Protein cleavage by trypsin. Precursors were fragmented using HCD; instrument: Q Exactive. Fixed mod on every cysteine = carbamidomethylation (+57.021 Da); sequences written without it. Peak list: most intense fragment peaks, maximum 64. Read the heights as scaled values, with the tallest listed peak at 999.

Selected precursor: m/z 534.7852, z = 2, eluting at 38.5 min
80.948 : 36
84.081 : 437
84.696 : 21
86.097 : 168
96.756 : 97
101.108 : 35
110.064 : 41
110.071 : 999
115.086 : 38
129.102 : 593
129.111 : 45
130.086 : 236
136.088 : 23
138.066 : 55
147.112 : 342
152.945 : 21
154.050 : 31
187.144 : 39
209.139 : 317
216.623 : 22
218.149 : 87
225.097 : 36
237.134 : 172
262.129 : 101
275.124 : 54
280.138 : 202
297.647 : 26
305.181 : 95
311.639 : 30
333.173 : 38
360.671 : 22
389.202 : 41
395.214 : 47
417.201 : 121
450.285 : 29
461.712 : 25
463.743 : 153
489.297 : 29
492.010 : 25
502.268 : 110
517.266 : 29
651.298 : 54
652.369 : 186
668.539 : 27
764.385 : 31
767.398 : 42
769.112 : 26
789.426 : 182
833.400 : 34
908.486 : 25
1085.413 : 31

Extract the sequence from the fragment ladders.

A precursor at m/z 534.7852 with charge 2+ means a neutral mass of 1067.556 Da.

y ions: C-terminus first, starting mass water plus a proton (19.018):
y1 147.112: +128.094 = K
y2 218.149: +71.037 = A
y3 305.181: +87.032 = S
y5 489.297: +184.116 = a gap that could be A + L/I
y6 652.369: +163.072 = Y
y7 789.426: +137.057 = H
Beyond the last y ion, up to the whole peptide (MH+): 279.14 = a gap of unknown composition

Series: b; read from: N-terminus; start: a proton (1.007):
b ion 280.138: +279.131 = a gap of unknown composition
b ion 417.201: +137.063 = H
b ion 651.298: +234.097 = a gap that could be A + Y, or F + S, or H + P
b ion 764.385: +113.087 = L/I
Step from the last b ion to MH+ less water: 286.17 = a gap of unknown composition

The complement of y 489.297 lies 71.02 from b 651.298: A

These singly charged ions give only part of the sequence: <279.131>HYALSAK. L is written for L/I.

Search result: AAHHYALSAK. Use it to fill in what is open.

The gap of 279.131 is AAH, calculated 279.133.
Calculated mass 1067.551 Da; observed 1067.556 Da.

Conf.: 99%
Fragment matches:
110.07 imm(H)
129.10 y1-H2O
84.08 imm(K-NH3)
147.11 y1
130.09 y1-NH3
280.14 b3
652.37 y6
789.43 y7
86.10 imm(L/I)
463.74 y8 2+
417.20 b4
262.13 b3-H2O
305.18 y3
218.15 y2
275.12 int. HH
651.30 b6
395.21 y7 2+
389.20 a4
115.09 a2
101.11 imm(K)
833.40 b8-H2O
764.39 b7
489.30 y5
908.49 y8-H2O